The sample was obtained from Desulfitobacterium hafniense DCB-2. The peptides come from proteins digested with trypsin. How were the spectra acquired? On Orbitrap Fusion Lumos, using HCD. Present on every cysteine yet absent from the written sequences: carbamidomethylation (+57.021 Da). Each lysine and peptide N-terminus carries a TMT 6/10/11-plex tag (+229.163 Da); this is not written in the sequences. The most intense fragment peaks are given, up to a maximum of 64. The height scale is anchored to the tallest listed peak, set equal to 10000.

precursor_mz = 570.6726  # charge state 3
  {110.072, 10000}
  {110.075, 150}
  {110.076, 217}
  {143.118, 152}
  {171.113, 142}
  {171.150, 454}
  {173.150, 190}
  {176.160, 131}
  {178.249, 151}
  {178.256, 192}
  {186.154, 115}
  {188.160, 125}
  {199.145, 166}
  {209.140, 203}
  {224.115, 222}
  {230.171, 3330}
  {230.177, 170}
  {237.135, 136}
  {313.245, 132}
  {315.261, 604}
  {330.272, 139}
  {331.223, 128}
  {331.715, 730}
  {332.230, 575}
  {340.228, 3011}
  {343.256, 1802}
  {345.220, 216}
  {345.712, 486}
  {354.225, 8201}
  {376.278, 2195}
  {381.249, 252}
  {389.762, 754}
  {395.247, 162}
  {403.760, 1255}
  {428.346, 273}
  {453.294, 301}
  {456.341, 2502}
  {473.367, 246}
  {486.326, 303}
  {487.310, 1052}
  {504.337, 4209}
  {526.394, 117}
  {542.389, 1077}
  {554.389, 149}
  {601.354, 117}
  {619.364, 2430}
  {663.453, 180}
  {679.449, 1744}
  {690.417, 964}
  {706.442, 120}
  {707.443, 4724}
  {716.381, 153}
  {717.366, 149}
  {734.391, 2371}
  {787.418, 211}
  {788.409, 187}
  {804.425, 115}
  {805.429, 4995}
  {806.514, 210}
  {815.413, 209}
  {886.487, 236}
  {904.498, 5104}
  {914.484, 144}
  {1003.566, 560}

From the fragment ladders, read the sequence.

The neutral mass of the precursor (m/z 570.6726, 3+) is 1708.996 Da.

The y series goes from the C-terminus, and its starting value is water plus a proton (19.018):
y1 376.278: +357.260 = K(+229.16)
y2 504.337: +128.059 = Q
y3 619.364: +115.027 = D
y4 734.391: +115.027 = D
y5 805.429: +71.038 = A
y6 904.498: +99.069 = V
y7 1003.566: +99.068 = V
From the end of the y ladder to the whole peptide (MH+): 706.44 = a gap that this step does not resolve

b ions read from the N-terminal end; the starting point is a proton (1.007):
b1 343.256: +342.249 = L/I with the terminal +229.16
b2 456.341: +113.085 = L/I
b4 707.443: +251.102 = a gap, perhaps H + N
b5 806.514: +99.071 = V

From these steps alone: LL[gap 251.102]VVADDQK. I and L are not distinguished.

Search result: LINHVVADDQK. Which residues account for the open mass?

251.102: NH, 251.102 by calculation
The peptide's calculated mass is 1708.988 Da.

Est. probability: 99%
Ions assigned:
| m/z | ion |
|---|---|
| 110.072 | immonium H |
| 143.118 | internal VA-CO |
| 171.113 | internal VA |
| 171.150 | internal VV-CO |
| 199.145 | internal VV |
| 209.140 | internal HV-CO |
| 230.171 | whole tag |
| 237.135 | internal HV |
| 315.261 | a1+ |
| 343.256 | b1+ |
| 345.220 | b4-H2O++ |
| 345.712 | b4-NH3++ |
| 354.225 | b4++ |
| 376.278 | y1+ |
| 395.247 | b5-NH3++ |
| 403.760 | b5++ |
| 428.346 | a2+ |
| 453.294 | b6++ |
| 456.341 | b2+ |
| 486.326 | y2-H2O+ |
| 487.310 | y2-NH3+ |
| 504.337 | y2+ |
| 542.389 | a3+ |
| 601.354 | y3-H2O+ |
| 619.364 | y3+ |
| 679.449 | a4+ |
| 690.417 | b4-NH3+ |
| 707.443 | b4+ |
| 716.381 | y4-H2O+ |
| 717.366 | y4-NH3+ |
| 734.391 | y4+ |
| 787.418 | y5-H2O+ |
| 788.409 | y5-NH3+ |
| 805.429 | y5+ |
| 806.514 | b5+ |
| 886.487 | y6-H2O+ |
| 904.498 | y6+ |
| 1003.566 | y7+ |